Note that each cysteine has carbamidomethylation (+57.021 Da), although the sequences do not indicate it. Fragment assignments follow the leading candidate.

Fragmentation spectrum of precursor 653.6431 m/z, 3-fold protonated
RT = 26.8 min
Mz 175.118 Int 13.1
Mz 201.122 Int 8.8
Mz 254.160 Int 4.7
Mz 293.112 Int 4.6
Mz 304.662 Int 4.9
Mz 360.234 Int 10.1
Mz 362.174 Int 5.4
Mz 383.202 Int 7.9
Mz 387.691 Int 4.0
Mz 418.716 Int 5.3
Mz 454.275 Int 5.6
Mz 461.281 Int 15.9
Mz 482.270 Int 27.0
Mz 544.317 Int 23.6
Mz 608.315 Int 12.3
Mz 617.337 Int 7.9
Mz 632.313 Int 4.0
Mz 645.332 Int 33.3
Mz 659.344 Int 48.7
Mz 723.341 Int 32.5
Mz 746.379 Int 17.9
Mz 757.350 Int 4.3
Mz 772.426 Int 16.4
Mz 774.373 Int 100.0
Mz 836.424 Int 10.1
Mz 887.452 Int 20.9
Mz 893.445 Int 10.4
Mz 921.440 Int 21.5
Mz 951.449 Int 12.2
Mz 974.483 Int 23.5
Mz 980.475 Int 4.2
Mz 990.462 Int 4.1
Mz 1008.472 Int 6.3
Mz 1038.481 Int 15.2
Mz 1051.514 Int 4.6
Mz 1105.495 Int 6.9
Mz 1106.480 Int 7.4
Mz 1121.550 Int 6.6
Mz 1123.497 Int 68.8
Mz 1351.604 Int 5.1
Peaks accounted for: 774.373: b6, 1123.497: b9, 659.344: y6-CH4SO, 645.332: b5, 723.341: y6, 482.270: b4, 544.317: y5-CH4SO, 974.483: y9-CH4SO, 921.440: b7, 887.452: y8-CH4SO, 746.379: a6, 772.426: y7-CH4SO, 461.281: y4, 1038.481: y9, 175.118: y1, 608.315: y5, 951.449: y8, 893.445: a7, 836.424: y7, 360.234: y3, 383.202: b3, 617.337: a5, 1106.480: b9-NH3, 1105.495: b9-H2O, 1121.550: y10-CH4SO, 1008.472: b8, 454.275: a4, 362.174: y6^2, 418.716: y7^2, 1351.604: b11, 304.662: y5^2, 254.160: b2, 293.112: int(YE), 757.350: b6-NH3, 980.475: a8, 990.462: b8-H2O, 387.691: b6^2, 632.313: prec-CH4SO^3
Match: RPEVYEFSDIDM[Oxidation]TGKR
Chance of being right: 99%
Modified residues: oxidation on M12 | Molecular formula: C84H131N23O29S | Theoretical neutral mass: 1957.9204 Da | Mass error: -6.6 ppm | Intensity explained: 98% | Bonds covered: 13 of 15 | Protein: Asparagine synthetase B (Fjoh_0035, A5FNZ7) | Protein positions: 278-293 | Taxon: Flavobacterium johnsoniae | Precursor neutral mass: 1957.907 Da | Order taken from the database: R1-P2, G14-K15

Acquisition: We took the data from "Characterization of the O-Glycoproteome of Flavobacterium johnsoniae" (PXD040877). Biological source: Flavobacterium johnsoniae UW101. Sample details: strain: UW101; material: soluble fraction; extract: SDS-PAGE gel bands, trypsin digest. Digestion protease: trypsin. Recorded on Orbitrap Fusion Lumos.